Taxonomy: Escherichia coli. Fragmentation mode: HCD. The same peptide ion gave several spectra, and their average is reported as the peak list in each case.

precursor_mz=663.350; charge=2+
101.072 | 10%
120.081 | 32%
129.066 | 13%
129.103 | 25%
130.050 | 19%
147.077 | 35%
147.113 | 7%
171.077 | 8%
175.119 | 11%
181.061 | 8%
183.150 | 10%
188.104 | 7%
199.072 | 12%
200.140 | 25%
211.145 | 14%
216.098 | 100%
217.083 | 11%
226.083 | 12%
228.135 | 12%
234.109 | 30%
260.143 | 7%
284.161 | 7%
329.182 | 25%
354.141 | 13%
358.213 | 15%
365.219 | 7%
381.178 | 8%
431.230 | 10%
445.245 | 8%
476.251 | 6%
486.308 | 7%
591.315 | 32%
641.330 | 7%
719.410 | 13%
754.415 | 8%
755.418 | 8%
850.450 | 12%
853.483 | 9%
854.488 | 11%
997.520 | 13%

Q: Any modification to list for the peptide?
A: No, nothing to report.

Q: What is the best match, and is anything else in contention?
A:
1. TNLFMKPIFSQ (confidence 99%)

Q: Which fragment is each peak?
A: Q immonium = 101.072, F immonium = 120.081, y1-H2O = 129.066, y1-NH3 = 130.050, y1 = 147.077, internal PI-CO = 183.150, a2 = 188.104, b2-NH3 = 199.072, internal NL-CO = 200.140, internal PI = 211.145, b2 = 216.098, y2-NH3 = 217.083, internal NL = 228.135, y2 = 234.109, internal MK = 260.143, b3 = 329.182, internal PIF = 358.213, y3 = 381.178, internal PIFS = 445.245, b4 = 476.251, internal KPIF = 486.308, y5 = 591.315, y6 = 719.410, y7 = 850.450, y8 = 997.520

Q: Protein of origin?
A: NADP-dependent malic enzyme (maeB, P76558), residues 427 to 437.

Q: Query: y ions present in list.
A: y1, y2, y3, y5, y6, y7 and y8.

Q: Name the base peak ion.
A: The signal at m/z 216.098 is annotated b2: the first 2 residues (TN), charge 1+.

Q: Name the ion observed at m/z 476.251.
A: The ion observed at m/z 476.251 is b4. It represents the first 4 residues (TNLF), charge 1+.